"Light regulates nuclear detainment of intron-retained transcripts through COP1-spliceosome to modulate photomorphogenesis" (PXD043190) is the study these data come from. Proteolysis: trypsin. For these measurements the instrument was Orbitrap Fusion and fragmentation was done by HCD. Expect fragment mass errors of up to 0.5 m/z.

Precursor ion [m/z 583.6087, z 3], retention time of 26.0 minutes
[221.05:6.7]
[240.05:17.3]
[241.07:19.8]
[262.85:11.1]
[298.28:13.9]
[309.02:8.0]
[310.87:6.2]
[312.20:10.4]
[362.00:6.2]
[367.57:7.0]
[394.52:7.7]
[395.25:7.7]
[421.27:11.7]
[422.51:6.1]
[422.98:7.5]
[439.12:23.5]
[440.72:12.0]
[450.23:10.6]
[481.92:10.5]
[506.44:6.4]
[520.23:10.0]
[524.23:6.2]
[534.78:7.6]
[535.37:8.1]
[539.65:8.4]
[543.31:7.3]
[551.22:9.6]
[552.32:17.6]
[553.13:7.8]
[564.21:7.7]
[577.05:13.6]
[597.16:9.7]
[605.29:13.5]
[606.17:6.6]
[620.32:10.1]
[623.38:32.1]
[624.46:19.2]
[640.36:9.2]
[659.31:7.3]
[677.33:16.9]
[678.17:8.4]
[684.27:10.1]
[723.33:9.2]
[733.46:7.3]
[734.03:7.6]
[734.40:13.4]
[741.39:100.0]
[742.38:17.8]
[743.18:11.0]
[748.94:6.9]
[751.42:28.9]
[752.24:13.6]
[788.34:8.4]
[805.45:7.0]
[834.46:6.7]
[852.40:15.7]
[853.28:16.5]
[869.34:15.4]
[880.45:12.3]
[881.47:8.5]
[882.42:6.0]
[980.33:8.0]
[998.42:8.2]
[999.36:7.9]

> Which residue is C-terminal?
Lysine, written K.

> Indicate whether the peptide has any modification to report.
Yes, the peptide has oxidation on M12.

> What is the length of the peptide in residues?
It has 16 residues.

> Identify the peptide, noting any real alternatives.
SLHTIAQEQGSM[Oxidation]DSTK - 0.99

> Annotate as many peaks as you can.
b6^2+ at 312.20, b4-18 at 421.27, b4 at 439.12, b8^2+ at 440.72, y4 at 450.23, b5 at 552.32, b5 M+1 at 553.13, y10^2+ at 564.21, b11^2+ at 577.05, y5 at 597.16, b6-18 at 605.29, b6-18 M+1 at 606.17, b6 at 623.38, y6 at 684.27, y7-18 at 723.33, b7-18 at 733.46, b7-17 at 734.40, y7 at 741.39, y7 M+1 at 742.38, b7 at 751.42, b7 M+1 at 752.24, y8 at 869.34, b8 at 880.45, b8 M+1 at 881.47, y9 at 998.42